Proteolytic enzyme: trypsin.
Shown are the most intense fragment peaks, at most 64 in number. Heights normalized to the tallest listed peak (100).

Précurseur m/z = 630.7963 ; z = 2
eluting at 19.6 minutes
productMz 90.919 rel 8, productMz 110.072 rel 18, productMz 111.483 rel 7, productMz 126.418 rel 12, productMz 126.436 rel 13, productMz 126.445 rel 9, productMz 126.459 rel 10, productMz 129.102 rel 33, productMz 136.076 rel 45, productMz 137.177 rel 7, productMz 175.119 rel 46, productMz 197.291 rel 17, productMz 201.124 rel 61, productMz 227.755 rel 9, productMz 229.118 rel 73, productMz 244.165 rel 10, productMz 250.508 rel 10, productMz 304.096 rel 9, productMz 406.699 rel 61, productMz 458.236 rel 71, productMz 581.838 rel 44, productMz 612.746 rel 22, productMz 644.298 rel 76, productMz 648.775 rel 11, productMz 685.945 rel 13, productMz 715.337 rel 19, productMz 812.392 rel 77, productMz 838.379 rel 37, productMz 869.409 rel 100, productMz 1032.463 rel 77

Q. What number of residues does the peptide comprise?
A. Length: 12 residues.

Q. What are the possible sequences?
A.
  VEYGPAGEPADR (prob. 0.99)

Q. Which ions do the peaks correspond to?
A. 136.076 is immonium Y; 175.119 is y1; 201.124 is a2; 229.118 is b2; 406.699 is y8++; 458.236 is y4; 644.298 is y6; 715.337 is y7; 812.392 is y8; 869.409 is y9; 1032.463 is y10

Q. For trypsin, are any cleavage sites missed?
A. It has none.

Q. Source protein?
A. DUF1749-domain-containing protein (SMACR_12611, A0A8S8ZPE4), residues 296 to 307.

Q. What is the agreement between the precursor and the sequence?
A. m/z (calc) = 630.7964; error = -0.1 ppm.

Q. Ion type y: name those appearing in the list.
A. y1, y4, y6, y7, y8, y9 and y10.